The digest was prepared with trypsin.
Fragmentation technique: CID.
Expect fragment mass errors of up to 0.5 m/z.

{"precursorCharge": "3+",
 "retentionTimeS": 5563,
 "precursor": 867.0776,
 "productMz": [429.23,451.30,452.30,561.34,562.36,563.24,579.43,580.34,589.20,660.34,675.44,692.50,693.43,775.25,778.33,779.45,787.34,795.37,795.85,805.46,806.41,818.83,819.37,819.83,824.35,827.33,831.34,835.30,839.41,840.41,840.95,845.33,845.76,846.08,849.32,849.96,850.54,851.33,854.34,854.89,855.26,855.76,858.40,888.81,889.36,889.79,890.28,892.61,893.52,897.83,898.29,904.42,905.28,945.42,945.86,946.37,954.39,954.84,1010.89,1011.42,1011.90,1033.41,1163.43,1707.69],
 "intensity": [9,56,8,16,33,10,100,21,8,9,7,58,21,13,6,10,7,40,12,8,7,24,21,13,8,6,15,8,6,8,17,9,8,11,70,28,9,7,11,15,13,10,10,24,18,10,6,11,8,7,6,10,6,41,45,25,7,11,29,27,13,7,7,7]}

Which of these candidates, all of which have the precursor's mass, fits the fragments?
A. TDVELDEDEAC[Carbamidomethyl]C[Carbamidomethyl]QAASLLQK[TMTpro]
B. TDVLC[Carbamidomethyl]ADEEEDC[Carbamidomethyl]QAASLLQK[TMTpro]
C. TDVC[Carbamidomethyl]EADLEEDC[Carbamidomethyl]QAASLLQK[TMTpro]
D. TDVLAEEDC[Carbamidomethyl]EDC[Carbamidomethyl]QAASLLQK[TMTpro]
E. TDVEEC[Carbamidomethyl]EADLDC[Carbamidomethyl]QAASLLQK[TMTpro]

(B)

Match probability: 99%
Peak annotations:
b4	429.23
y1	451.30
y1 iso1	452.30
y2-H2O or a5	561.34
y2-NH3	562.36
y2-NH3 iso1	563.24
y2	579.43
y2 iso1	580.34
b5	589.20
b6	660.34
y3-NH3	675.44
y3	692.50
y3 iso1	693.43
b7	775.25
y4	805.46
b14 2+	818.83
y12-H2O 2+	839.41
b15-H2O 2+	845.33
b15 2+	854.34
b16-H2O 2+	888.81
y5	892.61
y5 iso1	893.52
b16 2+	897.83
b8	904.42
b8 iso1	905.28
b17-H2O 2+	945.42
b17 2+	954.84
b18 2+	1010.89
b9	1033.41
b15	1707.69